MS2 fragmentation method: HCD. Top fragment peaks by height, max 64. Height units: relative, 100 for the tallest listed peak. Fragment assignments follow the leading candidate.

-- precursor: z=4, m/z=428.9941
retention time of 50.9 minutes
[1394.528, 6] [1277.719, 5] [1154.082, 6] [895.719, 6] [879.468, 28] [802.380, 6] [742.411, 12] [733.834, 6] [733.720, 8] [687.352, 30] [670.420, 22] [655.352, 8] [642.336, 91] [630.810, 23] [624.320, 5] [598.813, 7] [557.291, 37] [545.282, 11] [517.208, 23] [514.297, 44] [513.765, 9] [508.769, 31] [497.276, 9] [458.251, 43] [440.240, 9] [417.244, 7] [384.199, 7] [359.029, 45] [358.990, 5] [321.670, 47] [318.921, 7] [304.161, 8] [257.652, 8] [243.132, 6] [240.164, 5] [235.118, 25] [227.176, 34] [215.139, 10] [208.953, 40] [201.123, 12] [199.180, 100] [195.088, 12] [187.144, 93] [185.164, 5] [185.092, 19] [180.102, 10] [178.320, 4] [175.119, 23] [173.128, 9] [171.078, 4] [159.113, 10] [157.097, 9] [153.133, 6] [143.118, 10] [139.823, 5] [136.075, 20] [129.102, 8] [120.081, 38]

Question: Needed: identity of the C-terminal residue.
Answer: Arginine, written R.

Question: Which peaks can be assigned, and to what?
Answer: 175.119 y1 +R | 304.161 y2 +E | 417.244 y3 +L | 514.297 y4 +P | 257.652 y4++ | 742.411 y6 +VE | 879.468 y7 +H | 440.240 y7++ | 508.769 y8++ +H | 557.291 y9++ +P | 630.810 y10++ +M(ox) | 687.352 y11++ +L | 227.176 b2 +LI | 497.276 y4-NH3 | 598.813 y10-CH4SO++ | 655.352 y11-CH4SO++ | 199.180 a2

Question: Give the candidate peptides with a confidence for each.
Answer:
* LIILM(ox)PHHVEPLER, 99%

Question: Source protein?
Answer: Serpin H1 (SERPINH1, P50454), residues 267 to 280.

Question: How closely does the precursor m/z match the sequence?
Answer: Theoretical m/z = 428.9934, thus error = +1.7 ppm.

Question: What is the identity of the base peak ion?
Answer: It is a2 at m/z 199.180: the first 2 residues (LI), charge 1+, minus CO.